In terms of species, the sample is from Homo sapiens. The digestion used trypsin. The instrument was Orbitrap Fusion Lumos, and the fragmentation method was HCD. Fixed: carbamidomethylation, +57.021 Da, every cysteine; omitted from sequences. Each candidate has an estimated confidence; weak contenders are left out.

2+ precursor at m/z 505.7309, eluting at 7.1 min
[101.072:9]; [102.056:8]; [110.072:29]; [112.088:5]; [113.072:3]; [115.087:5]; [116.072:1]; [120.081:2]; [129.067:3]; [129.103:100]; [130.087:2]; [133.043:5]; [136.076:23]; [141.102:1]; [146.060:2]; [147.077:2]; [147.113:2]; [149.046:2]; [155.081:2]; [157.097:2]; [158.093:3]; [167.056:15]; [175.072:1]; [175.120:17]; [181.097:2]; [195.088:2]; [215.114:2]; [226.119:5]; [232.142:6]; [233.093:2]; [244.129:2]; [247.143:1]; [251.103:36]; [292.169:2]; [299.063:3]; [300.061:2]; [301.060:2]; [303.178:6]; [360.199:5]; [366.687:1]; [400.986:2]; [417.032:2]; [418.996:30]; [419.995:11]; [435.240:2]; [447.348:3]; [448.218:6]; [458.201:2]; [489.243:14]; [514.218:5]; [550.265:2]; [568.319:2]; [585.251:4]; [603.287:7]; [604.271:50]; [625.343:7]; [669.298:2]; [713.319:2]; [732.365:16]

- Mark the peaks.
  175.120  y1 +R
232.142  y2 +G
360.199  y3 +Q
489.243  y4 +E
604.271  y5 +D
732.365  y6 +K
366.687  y6++
448.218  y7++ +Y
158.093  y1-NH3
215.114  y2-NH3
251.103  a2
101.072  Imm-Q
102.056  Imm-E
112.088  Imm-R-NH3
136.076  Imm-Y

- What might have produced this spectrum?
  DYKDEQGR (99%)

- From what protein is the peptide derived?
  Protein polybromo-1 (PBRM1, Q86U86), residues 59 to 66.

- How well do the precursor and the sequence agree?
  The computed m/z is 505.7305; the error is therefore +0.8 ppm.

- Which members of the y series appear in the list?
  y1, y2, y3, y4, y5, y6 and y7.